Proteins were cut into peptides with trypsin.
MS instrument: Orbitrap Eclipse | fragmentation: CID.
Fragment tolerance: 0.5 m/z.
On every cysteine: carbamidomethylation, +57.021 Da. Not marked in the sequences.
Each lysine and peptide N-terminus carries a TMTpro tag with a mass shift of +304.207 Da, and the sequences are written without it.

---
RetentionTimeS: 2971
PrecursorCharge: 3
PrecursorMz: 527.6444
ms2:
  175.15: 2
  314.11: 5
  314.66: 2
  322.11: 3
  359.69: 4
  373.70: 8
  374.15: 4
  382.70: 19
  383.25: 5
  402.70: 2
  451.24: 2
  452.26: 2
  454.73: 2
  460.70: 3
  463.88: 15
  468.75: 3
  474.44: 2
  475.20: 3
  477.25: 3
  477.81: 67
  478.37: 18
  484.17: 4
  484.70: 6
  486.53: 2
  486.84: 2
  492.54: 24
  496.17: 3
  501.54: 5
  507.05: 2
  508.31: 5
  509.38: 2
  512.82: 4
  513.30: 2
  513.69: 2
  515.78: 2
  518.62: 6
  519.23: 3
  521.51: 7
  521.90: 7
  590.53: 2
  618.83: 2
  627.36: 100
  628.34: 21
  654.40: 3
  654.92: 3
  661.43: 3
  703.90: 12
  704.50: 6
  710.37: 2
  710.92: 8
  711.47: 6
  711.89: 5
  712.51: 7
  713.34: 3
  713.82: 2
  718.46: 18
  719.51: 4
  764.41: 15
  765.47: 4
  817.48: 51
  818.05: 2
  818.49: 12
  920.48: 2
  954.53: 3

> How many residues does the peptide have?
13 residues.

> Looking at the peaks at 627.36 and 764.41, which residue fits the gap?
Gap 137.05: histidine (H), residue mass 137.06.

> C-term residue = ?
R, that is, arginine.

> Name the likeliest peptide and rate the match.
#1 LATAGVHPGQAVR	99%

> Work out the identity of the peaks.
175.15 -> y(1) +R, 627.36 -> y(6), 764.41 -> y(7) +H, 382.70 -> y(7)^2, 920.48 -> y(9) +GV, 661.43 -> b(4), 718.46 -> b(5) +G, 817.48 -> b(6) +V, 954.53 -> b(7) +H, 477.81 -> b(7)^2, 654.40 -> b(11)^2, 703.90 -> b(12)^2 +V, 513.30 -> y(5)-17, 628.34 -> y(6) iso1, 719.51 -> b(5) iso1, 765.47 -> y(7) iso1

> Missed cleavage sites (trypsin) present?
Count: 0.